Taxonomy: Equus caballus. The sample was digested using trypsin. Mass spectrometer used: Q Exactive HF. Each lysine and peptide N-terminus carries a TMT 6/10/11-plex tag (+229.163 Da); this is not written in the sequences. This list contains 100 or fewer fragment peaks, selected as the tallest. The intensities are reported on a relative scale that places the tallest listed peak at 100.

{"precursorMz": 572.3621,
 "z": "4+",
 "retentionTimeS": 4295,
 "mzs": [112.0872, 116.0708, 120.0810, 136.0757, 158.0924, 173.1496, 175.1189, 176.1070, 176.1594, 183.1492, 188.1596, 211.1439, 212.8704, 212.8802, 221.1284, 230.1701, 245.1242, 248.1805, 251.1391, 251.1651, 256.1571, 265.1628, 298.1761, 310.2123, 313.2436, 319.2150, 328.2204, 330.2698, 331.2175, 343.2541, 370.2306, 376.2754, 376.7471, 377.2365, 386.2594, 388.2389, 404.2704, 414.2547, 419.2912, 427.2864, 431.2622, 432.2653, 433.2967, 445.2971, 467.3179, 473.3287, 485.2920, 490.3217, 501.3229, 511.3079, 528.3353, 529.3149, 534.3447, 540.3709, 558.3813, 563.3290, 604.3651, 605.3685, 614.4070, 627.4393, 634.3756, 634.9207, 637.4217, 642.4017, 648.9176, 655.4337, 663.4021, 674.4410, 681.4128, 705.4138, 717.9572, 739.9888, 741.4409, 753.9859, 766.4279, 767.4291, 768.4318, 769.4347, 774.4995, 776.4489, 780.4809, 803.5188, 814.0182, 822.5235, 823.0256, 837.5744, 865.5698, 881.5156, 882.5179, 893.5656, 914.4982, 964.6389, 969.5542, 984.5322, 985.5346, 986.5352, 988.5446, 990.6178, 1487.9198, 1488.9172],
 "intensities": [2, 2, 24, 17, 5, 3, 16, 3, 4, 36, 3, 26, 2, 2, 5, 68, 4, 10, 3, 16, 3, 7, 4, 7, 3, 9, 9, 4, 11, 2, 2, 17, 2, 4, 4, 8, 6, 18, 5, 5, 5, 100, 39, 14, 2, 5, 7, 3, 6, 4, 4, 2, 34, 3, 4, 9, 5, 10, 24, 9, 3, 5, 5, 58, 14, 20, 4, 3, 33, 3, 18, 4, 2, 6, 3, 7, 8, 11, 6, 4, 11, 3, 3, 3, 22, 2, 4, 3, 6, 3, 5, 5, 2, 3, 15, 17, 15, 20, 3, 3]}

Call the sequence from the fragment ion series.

The precursor at m/z 572.3621 with charge 4+ has a neutral mass of 2285.419 Da.

y ladder as read from the C-terminus, with water plus a proton (19.018) as the base:
y1 376.2754: +357.2576 = K(+229.16)
y2 433.2967: +57.0213 = G
y3 534.3447: +101.0480 = T
y4 681.4128: +147.0681 = F
y5 780.4809: +99.0681 = V
y6 893.5656: +113.0847 = L/I
y7 990.6178: +97.0522 = P
Delta (MH+ - last y): 1295.81 = a gap that this step does not resolve

The b ions, taken from the N-terminus, build up from a proton (1.007):
b1 331.2175: +330.2102 = T with the terminal +229.16
b2 432.2653: +101.0478 = T
b3 529.3149: +97.0496 = P
b4 642.4017: +113.0868 = L/I

Across the two ladders, b 642.4017 to the complement of y 990.6178: 654.41 = a gap that this step does not resolve

Result: TTPL(654.41 Da)PLVFTGK, incomplete where a mass is shown. Read L as L or I.

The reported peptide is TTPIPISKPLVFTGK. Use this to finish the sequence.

654.41 Da is PISK[+229.1629], whose residues add up to 654.427.
Its calculated mass is 2285.433 Da, and the precursor gives 2285.419.

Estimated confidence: very high, 99%
Peaks accounted for:
120.0810: immonium F
183.1492: PI-28 internal
211.1439: PI internal
230.1701: intact tag
298.1761: PIS internal
310.2123: PLV internal
331.2175: b1
376.2754: y1
404.2704: a2
414.2547: b2-18
427.2864: SK-18 internal
432.2653: b2
433.2967: y2
445.2971: SK internal
501.3229: a3
511.3079: b3-18
529.3149: b3
534.3447: y3
540.3709: ISK-18 internal
558.3813: ISK internal
614.4070: a4
642.4017: b4
648.9176: b8^2
655.4337: PISK internal
663.4021: y4-18
674.4410: y8^2
681.4128: y4
717.9572: y9^2
753.9859: b10^2
774.4995: y10^2
780.4809: y5
803.5188: b11^2
814.0182: y11-18^2
823.0256: y11^2
865.5698: PIPISK internal
893.5656: y6
990.6178: y7